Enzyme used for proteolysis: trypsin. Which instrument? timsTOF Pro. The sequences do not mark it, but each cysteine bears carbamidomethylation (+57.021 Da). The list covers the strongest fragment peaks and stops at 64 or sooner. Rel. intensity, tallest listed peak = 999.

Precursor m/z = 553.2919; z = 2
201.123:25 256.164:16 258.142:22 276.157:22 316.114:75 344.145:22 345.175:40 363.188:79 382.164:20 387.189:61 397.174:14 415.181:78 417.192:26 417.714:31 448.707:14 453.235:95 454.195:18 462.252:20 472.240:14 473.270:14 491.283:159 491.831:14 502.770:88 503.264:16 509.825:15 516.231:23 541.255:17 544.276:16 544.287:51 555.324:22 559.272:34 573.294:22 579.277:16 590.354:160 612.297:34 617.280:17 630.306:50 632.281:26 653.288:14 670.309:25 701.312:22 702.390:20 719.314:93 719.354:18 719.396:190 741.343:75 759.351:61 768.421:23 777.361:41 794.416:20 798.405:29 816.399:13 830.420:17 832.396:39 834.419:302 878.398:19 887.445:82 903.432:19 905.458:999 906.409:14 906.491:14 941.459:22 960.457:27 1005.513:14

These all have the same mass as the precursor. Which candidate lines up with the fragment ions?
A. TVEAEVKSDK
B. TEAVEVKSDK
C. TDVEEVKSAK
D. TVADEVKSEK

D fits best. A count of matched b and y ions gives 4 for A, 1 for B, 1 for C and 14 for D.

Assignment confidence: 99%
Ion assignments:
276.157  y2 +EK
363.188  y3 +S
491.283  y4 +K
590.354  y5 +V
719.396  y6 +E
834.419  y7 +D
417.714  y7^2
905.458  y8 +A
453.235  y8^2
502.770  y9^2 +V
201.123  b2 +TV
387.189  b4 +AD
516.231  b5 +E
830.420  b8 +VKS
258.142  y2-H2O
345.175  y3-H2O
473.270  y4-H2O
816.399  y7-H2O
887.445  y8-H2O
941.459  b9-H2O
544.287  prec-H2O^2
316.114  int. ADE
344.145  int. DEV
415.181  int. VADE
472.240  int. DEVK